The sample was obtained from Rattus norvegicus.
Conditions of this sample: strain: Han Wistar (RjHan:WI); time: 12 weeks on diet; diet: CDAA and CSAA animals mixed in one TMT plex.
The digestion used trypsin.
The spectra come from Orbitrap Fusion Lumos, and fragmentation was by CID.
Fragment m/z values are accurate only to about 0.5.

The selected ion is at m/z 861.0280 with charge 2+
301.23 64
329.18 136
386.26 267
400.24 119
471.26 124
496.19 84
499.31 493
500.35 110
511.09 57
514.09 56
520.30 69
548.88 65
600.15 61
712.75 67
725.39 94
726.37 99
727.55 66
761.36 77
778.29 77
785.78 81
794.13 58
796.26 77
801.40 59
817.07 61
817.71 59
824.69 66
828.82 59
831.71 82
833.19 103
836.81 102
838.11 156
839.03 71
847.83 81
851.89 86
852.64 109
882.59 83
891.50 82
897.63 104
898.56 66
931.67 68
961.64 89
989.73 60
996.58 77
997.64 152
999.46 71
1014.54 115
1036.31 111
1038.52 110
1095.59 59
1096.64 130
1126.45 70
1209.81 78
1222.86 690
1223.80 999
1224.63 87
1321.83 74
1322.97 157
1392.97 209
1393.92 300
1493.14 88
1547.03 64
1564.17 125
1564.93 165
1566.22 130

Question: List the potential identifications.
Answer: {"(+229.16)-VGLPEVTLGILPGAR": "very strong"}

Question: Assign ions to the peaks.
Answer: 400.24 is y(4) | 897.63 is y(9) | 996.58 is y(10) | 1222.86 is y(12) | 1392.97 is y(14) | 329.18 is b(1) | 386.26 is b(2) | 499.31 is b(3) | 725.39 is b(5) | 824.69 is b(6) | 1038.52 is b(8) | 1095.59 is b(9) | 1321.83 is b(11) | 1547.03 is b(14) | 496.19 is y(5)-17 | 301.23 is a(1) | 471.26 is a(3) | 851.89 is precursor-18(2+) | 500.35 is b(3) 13C | 898.56 is y(9) 13C

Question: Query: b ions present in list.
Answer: b1, b2, b3, b5, b6, b8, b9, b11 and b14.

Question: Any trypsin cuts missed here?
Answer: Missed sites: 0.